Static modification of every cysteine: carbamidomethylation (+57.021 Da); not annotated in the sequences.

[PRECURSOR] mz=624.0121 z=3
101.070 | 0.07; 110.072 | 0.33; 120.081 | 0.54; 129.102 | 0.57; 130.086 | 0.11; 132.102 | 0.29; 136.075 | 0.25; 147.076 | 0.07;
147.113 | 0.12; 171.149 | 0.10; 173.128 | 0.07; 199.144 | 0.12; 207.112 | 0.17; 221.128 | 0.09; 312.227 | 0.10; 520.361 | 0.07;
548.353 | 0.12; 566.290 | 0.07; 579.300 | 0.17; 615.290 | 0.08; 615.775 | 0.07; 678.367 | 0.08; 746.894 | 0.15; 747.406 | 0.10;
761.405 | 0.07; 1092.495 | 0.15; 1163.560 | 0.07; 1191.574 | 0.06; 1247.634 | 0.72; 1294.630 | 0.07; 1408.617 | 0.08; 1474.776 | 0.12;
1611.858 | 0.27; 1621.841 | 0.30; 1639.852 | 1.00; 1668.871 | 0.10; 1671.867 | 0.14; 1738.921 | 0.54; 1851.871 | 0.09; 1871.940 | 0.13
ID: VVLVHPGGGSTSRASSFVL
Confidence in the match: 0.90
Other contenders: none close
Modifications: none; Calculated mass: 1869.0108 Da; Precursor mass error: +1.9 ppm; Bonds covered: 6 of 18; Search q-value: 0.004; Taxon: Mus musculus; Measured neutral mass: 1869.014 Da; Order taken from the database: V4-H5, P6-S16
Assignments: y1 132.102, y17 1671.867, b2 199.144, b3 312.227, b5 548.353, b16 2+ 746.894, b17 1639.852, b18 1738.921, b16-H2O 1474.776, b17-H2O 1621.841, a2 171.149, a5 520.361, a17 1611.858, immonium H 110.072, immonium F 120.081

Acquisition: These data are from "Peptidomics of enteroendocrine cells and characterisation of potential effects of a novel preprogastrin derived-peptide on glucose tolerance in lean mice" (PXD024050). In terms of species, the sample is from Mus musculus. No protease step here; the peptides were measured undigested. Acquired on Q Exactive.